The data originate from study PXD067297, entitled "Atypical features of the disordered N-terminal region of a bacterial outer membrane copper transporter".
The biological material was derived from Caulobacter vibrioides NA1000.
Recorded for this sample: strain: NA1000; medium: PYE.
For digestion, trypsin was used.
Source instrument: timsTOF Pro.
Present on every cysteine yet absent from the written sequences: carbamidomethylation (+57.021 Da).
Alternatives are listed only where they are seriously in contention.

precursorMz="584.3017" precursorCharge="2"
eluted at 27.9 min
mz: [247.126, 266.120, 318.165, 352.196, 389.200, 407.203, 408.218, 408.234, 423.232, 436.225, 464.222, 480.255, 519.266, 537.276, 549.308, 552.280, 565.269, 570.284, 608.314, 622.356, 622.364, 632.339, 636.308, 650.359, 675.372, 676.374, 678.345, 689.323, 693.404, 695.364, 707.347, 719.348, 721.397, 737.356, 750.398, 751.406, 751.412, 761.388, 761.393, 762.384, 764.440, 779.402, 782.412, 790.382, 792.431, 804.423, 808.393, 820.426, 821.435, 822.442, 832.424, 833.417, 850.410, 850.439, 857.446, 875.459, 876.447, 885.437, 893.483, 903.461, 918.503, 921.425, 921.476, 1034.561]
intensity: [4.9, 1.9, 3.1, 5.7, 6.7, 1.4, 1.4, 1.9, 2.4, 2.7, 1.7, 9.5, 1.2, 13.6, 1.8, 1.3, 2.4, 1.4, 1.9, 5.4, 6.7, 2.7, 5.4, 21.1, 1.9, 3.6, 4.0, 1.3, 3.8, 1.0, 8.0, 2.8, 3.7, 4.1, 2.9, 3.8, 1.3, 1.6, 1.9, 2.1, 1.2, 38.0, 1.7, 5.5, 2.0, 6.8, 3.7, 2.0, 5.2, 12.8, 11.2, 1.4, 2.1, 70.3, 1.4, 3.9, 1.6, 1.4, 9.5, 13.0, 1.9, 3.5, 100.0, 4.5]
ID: TLHQGIEAALD, probability 99%
Mods: none | Error: -3.7 ppm | Source protein: TonB dependent receptor (CCNA_03615, A0A0H3CDK2) | Position in protein: 537-547 | Termini: one end was not made by the enzyme | Order not fixed by the main ion series: T1-H3
Peak assignments: y2 +LD = 247.126, y3 +A = 318.165, y4 +A = 389.200, b3 +TLH = 352.196, b4 +Q = 480.255, b5 +G = 537.276, b6 +I = 650.359, b7 +E = 779.402, b8 +A = 850.439, b9 +A = 921.476, b10 +L = 1034.561, b5-H2O = 519.266, b7-H2O = 761.393, b8-H2O = 832.424, b8-NH3 = 833.417, b9-H2O = 903.461, a6 = 622.364, a7 = 751.406, a8 = 822.442, a9 = 893.483, internal-LHQG = 436.225